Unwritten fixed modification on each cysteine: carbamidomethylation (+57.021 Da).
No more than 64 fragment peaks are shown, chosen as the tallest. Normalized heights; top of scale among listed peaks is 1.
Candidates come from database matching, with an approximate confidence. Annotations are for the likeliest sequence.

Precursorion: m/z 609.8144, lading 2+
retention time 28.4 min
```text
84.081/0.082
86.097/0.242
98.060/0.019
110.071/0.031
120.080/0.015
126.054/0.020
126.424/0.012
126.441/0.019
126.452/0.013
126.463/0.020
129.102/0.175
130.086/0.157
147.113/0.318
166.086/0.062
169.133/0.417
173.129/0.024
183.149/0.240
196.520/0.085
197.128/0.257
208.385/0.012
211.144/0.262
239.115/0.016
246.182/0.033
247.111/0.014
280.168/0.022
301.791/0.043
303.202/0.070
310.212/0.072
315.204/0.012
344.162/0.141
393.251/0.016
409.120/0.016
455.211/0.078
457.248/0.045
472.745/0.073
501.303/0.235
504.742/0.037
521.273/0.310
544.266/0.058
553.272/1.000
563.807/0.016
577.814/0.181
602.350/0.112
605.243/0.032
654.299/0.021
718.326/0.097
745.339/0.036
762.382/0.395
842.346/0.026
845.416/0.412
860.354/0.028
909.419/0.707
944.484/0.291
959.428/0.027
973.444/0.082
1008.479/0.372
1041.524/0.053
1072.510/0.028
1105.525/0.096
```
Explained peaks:
y1 +K 147.113
y2 +V 246.182
y3 +G 303.202
y5 +PT 501.303
y6 +T 602.350
y7 +C 762.382
y8 +M[+15.9949] 909.419
y8++ 455.211
y9 +V 1008.479
y9++ 504.742
y10++ +P 553.272
b2 +LP 211.144
b3 +V 310.212
b4 +M[+15.9949] 457.248
b6 +CT 718.326
b9 +PTG 973.444
b10 +V 1072.510
y1-H2O 129.102
y1-NH3 130.086
y8-CH4SO 845.416
y9-CH4SO 944.484
y9-CH4SO++ 472.745
y10-CH4SO++ 521.273
y10-H2O++ 544.266
b4-CH4SO 393.251
a2 183.149
parent-CH4SO++ 577.814
int PV-CO 169.133
int PV 197.128
int VM[+15.9949] 247.111
int PVM[+15.9949] 344.162
int M[+15.9949]CT 409.120
int PVM[+15.9949]CT 605.243
imm(K-NH3) 84.081
imm(L/I) 86.097
Top hit: LPVM[+15.9949]CTPTGVK
Est. probability: 99%
PTMs: oxidation on M4
Elemental formula: C52H91N13O16S2
Calculated mass: 1217.6148 Da
Mass error: -0.5 ppm
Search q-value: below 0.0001
From protein: Phosphoacetylglucosamine mutase (SMACR_05188, A0A8S8ZSI7)
Residues: 357-367

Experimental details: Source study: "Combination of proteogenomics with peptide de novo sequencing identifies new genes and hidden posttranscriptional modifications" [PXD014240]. Species: Sordaria macrospora. Sample details: strain: R19027 (wild type); genotype: wild type; genome: PRJNA391581; material: mycelium; time: 7 days; medium: BMM liquid medium; method: trypsin digestion, pH 8. The protein sample was treated with trypsin for digestion.